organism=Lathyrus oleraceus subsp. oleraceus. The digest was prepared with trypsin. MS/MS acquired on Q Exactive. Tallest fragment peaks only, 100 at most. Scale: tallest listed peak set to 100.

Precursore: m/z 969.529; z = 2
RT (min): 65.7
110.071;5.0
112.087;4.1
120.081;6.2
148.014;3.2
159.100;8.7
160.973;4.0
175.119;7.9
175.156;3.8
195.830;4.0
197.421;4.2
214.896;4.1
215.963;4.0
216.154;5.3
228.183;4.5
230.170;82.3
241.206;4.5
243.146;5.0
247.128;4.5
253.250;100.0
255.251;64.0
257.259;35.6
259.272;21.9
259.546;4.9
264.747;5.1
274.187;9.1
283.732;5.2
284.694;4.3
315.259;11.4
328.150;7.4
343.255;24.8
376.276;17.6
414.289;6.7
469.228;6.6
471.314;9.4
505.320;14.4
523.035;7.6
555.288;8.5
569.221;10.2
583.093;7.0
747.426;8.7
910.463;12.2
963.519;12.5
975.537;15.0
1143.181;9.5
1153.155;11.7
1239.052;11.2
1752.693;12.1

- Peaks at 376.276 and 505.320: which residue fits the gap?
  The residue mass of glutamate (E) is 129.043, which matches the gap of 129.044.

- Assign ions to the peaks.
    376.276 y1
  505.320 y2
  963.519 y6
  343.255 b1
  414.289 b2
  471.314 b3
  747.426 b5
  975.537 b7
  315.259 a1
  120.081 imm F
  230.170 tag ion

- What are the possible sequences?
  [TMT6plex]-IAGFELDEETVEK[TMT6plex] - 99%

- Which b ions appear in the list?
  b1, b2, b3, b5 and b7.

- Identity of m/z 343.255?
  That's b1 at m/z 343.255, in other words the first residue (I), charge 1+.

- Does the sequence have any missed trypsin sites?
  Zero.

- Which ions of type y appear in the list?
  y1, y2 and y6.